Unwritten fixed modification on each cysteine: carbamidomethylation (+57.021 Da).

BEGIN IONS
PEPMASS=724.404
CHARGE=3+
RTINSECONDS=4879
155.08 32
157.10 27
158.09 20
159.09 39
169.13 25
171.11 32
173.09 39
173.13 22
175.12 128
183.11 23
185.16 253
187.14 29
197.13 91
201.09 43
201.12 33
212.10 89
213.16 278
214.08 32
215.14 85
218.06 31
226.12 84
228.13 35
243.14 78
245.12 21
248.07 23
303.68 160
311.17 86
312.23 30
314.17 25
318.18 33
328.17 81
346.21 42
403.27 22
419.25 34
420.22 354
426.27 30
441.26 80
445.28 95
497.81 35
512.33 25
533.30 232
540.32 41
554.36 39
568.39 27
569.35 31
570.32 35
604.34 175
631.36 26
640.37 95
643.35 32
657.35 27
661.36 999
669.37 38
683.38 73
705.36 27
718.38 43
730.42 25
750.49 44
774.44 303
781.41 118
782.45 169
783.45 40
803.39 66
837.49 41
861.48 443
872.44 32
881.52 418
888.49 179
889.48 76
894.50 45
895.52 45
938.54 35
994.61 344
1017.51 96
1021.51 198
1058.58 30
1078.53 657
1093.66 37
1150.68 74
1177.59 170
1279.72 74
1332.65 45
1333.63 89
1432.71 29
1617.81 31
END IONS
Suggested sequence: VLVNKPVMIVGCSLGALGTSR - firm, 99%
Elemental formula: C94H167N27O27S2; Share of listed intensity explained: 66%; Bonds covered: 16 of 20; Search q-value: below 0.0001; Organism: Streptococcus mutans
Assignments: y7 = 661.36 | y11 = 1078.53 | y9 = 861.48 | b8 = 881.52 | y4 = 420.22 | b9 = 994.61 | y8 = 774.44 | b2 = 213.16 | a2 = 185.16 | y5 = 533.30 | y10 = 1021.51 | y6 = 604.34 | y12 = 1177.59 | y1 = 175.12 | PV internal = 197.13 | PVM internal = 328.17 | NK internal = 243.14 | b7 = 750.49 | PVMIV internal = 540.32 | b5 = 554.36 | b9²⁺ = 497.81 | SL internal = 201.12 | y7-H2O = 643.35 | LG internal = 171.11 | GC internal = 218.06 | b3 = 312.23 | b4 = 426.27 | VG internal = 157.10 | PV-CO internal = 169.13 | CS internal = 248.07 | SL-H2O internal = 183.11 | SL-CO internal = 173.13 | y2-NH3 = 245.12 | y1-NH3 = 158.09

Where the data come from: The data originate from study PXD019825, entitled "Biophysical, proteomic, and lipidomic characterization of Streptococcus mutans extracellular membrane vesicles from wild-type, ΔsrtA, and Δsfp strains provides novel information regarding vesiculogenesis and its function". The sample is from Streptococcus mutans serotype C. The sample: material: cytoplasmic membrane; medium: Terleckyj defined medium; genotype: wild type. The peptides result from digestion with trypsin. Acquisition instrument: Q Exactive HF.